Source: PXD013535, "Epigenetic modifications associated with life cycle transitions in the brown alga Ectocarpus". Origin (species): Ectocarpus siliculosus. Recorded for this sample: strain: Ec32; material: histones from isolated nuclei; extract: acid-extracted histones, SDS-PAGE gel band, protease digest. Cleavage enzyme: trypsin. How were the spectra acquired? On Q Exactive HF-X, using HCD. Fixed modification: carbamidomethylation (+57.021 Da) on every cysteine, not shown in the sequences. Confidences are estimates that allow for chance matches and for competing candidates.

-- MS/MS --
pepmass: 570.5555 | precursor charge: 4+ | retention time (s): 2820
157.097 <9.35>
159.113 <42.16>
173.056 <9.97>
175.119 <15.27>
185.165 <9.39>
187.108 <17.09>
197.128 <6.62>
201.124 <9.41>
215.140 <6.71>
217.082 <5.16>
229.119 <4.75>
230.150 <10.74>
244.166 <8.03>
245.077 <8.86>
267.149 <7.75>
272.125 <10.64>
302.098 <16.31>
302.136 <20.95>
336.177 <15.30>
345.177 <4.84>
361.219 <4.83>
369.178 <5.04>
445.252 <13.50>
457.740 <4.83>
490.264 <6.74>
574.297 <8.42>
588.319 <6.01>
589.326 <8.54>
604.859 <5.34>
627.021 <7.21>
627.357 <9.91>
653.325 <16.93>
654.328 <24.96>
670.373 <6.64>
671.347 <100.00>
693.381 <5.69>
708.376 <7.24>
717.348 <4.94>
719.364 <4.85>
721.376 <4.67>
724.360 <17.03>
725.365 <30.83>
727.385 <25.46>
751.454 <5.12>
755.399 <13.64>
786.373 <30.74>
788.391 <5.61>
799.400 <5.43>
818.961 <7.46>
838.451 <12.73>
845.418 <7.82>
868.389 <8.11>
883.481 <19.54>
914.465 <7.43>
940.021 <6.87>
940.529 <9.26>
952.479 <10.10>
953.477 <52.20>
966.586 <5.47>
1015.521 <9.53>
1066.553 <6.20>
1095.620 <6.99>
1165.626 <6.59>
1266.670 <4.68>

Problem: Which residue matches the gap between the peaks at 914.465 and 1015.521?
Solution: Subtraction gives 101.056, which matches the residue mass of threonine (T) (101.048).

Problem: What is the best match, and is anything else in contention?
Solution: VGDEIEVRPGIVTKDPEGNVR 0.99

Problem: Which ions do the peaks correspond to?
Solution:
| m/z | ion |
|---|---|
| 157.097 | b2 |
| 173.056 | int GD |
| 175.119 | y1 |
| 201.124 | int VT |
| 217.082 | int DE-CO |
| 229.119 | int EV |
| 230.150 | int TK |
| 245.077 | int DE |
| 272.125 | b3 |
| 302.098 | int GDE |
| 336.177 | y6++ |
| 345.177 | int TKD |
| 445.252 | y4 |
| 457.740 | y8++ |
| 574.297 | y5 |
| 589.326 | y16+++ |
| 627.021 | y17+++ |
| 627.357 | y17+++ 13C |
| 654.328 | y6-NH3 |
| 671.347 | y6 |
| 708.376 | y19+++ |
| 724.360 | b7-H2O |
| 727.385 | y20+++ |
| 786.373 | y7 |
| 818.961 | y15++ |
| 883.481 | y16++ |
| 914.465 | y8 |
| 940.021 | y17++ |
| 940.529 | y17++ 13C |
| 1015.521 | y9 |
| 1165.626 | b11 |
| 1266.670 | y12-H2O |
Probably mixed in: SVDLAYESVR, 2+, precursor 569.79. Ions: b2 187.108, b3 302.136, y3 361.219, y4 490.264, y5 653.325, y8 952.479